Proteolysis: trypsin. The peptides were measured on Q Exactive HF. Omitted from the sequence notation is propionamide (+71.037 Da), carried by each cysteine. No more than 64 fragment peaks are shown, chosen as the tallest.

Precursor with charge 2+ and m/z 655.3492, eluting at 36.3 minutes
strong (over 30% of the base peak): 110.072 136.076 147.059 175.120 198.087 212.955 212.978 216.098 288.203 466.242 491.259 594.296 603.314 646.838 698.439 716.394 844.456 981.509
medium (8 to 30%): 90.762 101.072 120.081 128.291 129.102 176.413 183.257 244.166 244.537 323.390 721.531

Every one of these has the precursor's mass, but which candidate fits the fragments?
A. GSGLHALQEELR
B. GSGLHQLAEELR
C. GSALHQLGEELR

C, GSALHQLGEELR.

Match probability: 99%
Fragment annotation:
ion	m/z
imm(Q)	101.072
imm(H)	110.072
y1	175.120
b3-H2O	198.087
b3	216.098
y2	288.203
b5	466.242
y8++	491.259
b6	594.296
y5	603.314
prec-NH3++	646.838
y6	716.394
y7	844.456
y8	981.509